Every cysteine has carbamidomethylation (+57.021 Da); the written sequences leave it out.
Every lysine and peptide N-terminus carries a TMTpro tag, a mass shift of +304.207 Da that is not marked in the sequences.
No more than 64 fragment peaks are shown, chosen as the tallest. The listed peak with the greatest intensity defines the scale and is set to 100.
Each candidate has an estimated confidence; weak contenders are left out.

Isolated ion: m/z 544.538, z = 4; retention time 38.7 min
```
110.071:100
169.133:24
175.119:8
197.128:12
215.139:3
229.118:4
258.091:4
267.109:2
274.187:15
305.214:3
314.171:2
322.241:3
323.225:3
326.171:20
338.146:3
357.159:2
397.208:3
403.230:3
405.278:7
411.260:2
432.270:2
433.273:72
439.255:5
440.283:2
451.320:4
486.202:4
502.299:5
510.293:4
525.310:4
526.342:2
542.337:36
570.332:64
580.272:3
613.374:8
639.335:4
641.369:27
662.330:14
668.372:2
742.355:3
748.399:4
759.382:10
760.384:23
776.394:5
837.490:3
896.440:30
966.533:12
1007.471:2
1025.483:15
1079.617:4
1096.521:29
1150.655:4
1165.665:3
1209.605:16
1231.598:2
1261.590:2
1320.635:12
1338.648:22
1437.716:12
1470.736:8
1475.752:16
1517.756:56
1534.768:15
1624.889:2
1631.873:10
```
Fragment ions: 175.119 (y1), 274.187 (y2), 403.230 (y3), 502.299 (y4), 662.330 (y5), 759.382 (y6), 896.440 (y7), 1025.483 (y8), 1096.521 (y9), 1209.605 (y10), 1338.648 (y11), 1437.716 (y12), 1534.768 (y13), 433.273 (b1), 570.332 (b2), 641.369 (b3), 837.490 (b5), 966.533 (b6), 1079.617 (b7), 1150.655 (b8), 742.355 (y6-NH3), 1007.471 (y8-H2O), 1320.635 (y11-H2O), 748.399 (b11-H2O^2), 405.278 (a1), 542.337 (a2), 613.374 (a3), 169.133 (int PV-CO), 197.128 (int PV), 229.118 (int VE), 258.091 (int PC), 267.109 (int EH), 314.171 (int EIA), 326.171 (int PVE), 338.146 (int AEH), 357.159 (int PCV), 397.208 (int APVE), 439.255 (int PVEI), 486.202 (int PCVE), 510.293 (int PVEIA), 639.335 (int PVEIAE), 110.071 (imm(H)), 305.214 (cleaved tag)
Candidate: QHAPVEIAEHPCVEVR
Probability correct: 0.99
Monoisotopic mass: 2174.1227 Da | Explained intensity: 80% | Backbone bonds with an ion: 15 of 15 | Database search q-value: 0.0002 | Precursor neutral mass: 2174.123 Da

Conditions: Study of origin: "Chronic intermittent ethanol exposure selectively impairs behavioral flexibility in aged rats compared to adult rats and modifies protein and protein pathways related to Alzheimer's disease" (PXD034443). Taxonomy: Rattus norvegicus. Experimental condition: material: hippocampus; time: young adult (8 weeks old at start); tmt mix: ethanol gavage and water gavage rats; fraction: 13. Protease: trypsin. Note that the instrument was Q Exactive HF.